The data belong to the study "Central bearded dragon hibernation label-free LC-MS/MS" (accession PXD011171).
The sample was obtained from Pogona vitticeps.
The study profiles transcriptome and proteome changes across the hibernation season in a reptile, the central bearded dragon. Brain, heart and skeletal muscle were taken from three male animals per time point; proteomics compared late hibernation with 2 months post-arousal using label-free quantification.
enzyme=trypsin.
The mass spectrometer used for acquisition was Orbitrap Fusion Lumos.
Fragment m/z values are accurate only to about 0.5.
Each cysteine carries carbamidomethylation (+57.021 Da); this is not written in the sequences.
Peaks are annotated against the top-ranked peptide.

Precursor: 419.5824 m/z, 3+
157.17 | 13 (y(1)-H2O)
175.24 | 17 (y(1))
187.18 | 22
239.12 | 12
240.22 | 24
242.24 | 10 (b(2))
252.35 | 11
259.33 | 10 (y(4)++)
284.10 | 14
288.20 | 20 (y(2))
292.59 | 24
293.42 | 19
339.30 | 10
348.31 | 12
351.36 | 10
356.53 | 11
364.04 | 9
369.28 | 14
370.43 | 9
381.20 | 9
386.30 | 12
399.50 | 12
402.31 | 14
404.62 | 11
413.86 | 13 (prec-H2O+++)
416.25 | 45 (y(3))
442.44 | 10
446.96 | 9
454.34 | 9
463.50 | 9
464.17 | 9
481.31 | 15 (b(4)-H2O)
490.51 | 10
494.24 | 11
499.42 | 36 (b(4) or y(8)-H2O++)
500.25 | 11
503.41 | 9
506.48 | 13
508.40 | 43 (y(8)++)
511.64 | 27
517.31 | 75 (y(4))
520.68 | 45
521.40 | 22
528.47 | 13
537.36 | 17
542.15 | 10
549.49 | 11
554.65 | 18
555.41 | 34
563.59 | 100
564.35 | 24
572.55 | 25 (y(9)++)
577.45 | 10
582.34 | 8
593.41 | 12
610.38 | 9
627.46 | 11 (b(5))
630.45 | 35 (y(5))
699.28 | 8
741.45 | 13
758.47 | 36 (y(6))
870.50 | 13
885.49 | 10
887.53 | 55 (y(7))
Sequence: LQKEQLTQLR (confidence 99%)
PTMs: none
Formula: C54H97N17O17
Error: +0.4 ppm
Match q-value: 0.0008
From protein: ATPase inhibitor, mitochondrial (ATP5IF1, A0A6J0V3U2)
Residues: 62-71
Protein's organism: Pogona vitticeps
Measured neutral mass: 1255.725 Da
Order not fixed by the main ion series: none